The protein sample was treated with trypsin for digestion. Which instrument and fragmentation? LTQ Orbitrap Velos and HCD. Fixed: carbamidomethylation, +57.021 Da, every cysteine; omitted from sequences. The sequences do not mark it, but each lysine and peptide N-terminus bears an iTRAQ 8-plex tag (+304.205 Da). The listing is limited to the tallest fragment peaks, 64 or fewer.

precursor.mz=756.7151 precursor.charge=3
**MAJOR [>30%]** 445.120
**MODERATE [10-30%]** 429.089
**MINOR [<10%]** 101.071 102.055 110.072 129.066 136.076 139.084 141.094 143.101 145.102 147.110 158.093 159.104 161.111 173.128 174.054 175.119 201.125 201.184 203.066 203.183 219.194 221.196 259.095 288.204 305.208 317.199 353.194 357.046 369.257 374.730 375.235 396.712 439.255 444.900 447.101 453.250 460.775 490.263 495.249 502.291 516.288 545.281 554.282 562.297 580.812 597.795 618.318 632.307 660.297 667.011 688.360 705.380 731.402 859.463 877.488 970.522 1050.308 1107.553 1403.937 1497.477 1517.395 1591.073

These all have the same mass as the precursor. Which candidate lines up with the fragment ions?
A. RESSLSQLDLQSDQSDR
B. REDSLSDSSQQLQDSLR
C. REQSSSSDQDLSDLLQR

REDSLSDSSQQLQDSLR, labeled B.

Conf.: 0.99
Identified fragments: 353.194 b_3++, 554.282 b_7++, 175.119 y_1, 375.235 y_3, 731.402 y_6, 101.071 Q immonium, 396.712 b_4++, 618.318 y_5, 705.380 b_3, 158.093 y_1-NH3, 490.263 y_4, 545.281 b_7-H2O++, 1107.553 b_7, 288.204 y_2, 305.208 whole tag, 102.055 E immonium, 453.250 b_5++, 688.360 b_3-NH3, 597.795 b_8++, 859.463 y_7, 632.307 b_9-H2O++